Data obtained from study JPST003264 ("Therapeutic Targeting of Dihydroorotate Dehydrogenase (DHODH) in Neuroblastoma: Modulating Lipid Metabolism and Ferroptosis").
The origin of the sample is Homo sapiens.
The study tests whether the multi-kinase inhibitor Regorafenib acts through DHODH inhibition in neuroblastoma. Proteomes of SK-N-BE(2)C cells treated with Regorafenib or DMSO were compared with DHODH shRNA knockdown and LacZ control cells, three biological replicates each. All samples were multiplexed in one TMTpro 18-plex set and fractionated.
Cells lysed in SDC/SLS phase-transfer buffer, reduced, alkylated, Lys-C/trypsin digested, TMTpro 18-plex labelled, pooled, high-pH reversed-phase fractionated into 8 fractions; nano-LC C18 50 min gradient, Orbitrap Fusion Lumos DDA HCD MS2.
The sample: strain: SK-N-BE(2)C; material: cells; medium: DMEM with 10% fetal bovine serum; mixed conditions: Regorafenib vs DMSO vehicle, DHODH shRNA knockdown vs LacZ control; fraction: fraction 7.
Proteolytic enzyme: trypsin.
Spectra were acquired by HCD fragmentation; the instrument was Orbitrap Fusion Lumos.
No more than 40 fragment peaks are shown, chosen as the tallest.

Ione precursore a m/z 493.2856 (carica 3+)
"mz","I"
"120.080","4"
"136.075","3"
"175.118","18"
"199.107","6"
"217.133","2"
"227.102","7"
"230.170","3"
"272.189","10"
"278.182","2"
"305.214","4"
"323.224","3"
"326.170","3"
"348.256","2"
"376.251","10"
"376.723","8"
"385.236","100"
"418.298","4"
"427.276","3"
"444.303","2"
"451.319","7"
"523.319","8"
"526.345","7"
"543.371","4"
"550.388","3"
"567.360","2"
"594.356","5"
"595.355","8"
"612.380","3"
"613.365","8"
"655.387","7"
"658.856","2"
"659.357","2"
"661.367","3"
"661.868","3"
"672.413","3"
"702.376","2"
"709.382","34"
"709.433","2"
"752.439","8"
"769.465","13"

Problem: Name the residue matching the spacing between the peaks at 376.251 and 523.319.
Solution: The residue mass of phenylalanine (F) is 147.068, which matches the gap of 147.068.

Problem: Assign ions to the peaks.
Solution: [(120.080, "F immonium"), (175.118, "y1"), (199.107, "int(PE-CO)"), (227.102, "int(PE)"), (272.189, "y4++"), (305.214, "whole tag"), (326.170, "int(PEV)"), (348.256, "a1"), (376.251, "b1"), (376.723, "y6-NH3++"), (385.236, "y6++"), (427.276, "y3-NH3"), (444.303, "y3"), (523.319, "b2"), (526.345, "y4-NH3"), (543.371, "y4"), (594.356, "b3"), (595.355, "int(PEVLR)"), (655.387, "y5-NH3"), (672.413, "y5"), (709.382, "b4"), (752.439, "y6-NH3"), (769.465, "y6")]

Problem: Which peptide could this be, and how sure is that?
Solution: [TMTpro]-AFADPEVLRR, almost certain

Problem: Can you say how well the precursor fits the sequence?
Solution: By calculation the m/z is 493.2864, which means an error of -1.6 ppm.

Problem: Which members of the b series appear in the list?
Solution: b1, b2, b3 and b4.

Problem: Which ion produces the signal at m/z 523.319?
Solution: That peak, m/z 523.319, is b2: the first 2 residues (AF), charge 1+.

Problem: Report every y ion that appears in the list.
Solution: y1, y3, y4, y5 and y6.